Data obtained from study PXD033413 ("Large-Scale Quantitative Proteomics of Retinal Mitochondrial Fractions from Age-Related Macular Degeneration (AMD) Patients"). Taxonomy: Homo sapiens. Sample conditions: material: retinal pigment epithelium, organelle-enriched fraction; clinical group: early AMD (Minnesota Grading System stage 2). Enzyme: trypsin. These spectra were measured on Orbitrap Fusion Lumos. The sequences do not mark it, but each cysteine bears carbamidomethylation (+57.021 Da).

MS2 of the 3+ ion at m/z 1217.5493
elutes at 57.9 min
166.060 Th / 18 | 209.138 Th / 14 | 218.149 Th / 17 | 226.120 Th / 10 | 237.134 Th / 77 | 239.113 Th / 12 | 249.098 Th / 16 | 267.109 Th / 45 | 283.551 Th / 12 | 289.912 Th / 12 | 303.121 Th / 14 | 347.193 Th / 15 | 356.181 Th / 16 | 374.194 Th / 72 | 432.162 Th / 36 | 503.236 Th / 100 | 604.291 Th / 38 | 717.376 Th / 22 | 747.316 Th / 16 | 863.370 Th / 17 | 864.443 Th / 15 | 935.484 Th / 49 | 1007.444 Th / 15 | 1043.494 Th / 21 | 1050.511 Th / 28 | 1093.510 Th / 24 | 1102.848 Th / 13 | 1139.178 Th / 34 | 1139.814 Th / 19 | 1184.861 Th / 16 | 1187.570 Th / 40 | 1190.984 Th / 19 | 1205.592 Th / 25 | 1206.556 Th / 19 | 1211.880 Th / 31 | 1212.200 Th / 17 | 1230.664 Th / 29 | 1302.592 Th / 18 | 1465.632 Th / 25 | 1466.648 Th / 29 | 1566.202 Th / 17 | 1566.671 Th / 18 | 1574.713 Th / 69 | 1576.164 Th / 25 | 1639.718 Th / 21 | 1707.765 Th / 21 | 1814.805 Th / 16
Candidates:
1. VHHEPQLSDKVHN(deam)DAQSFDYDHDAFLGAEEAK (prob. 95%)
Calculated mass: 3649.6346 Da; Matched intensity: 67%; Bond coverage: 17 of 31; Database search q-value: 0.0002; Species: Homo sapiens; Precursor neutral mass: 3649.626 Da
Explained peaks: 218.15 y2, 347.19 y3, 604.29 y6, 717.38 y7, 864.44 y8, 935.48 y9, 1050.51 y10, 1187.57 y11, 1302.59 y12, 1814.81 y16, 1007.44 y18^2, 1190.98 y21^2, 1574.71 y28^2, 1707.77 y30^2, 237.13 b2, 374.19 b3, 503.24 b4, 1043.49 b9, 1093.51 b19^2, 1566.20 y28-NH3^2, 356.18 b3-H2O, 209.14 a2, 1211.88 p-NH3^3, 226.12 internal-PQ, 239.11 internal-HE-CO, 249.10 internal-HE-H2O, 267.11 internal-HE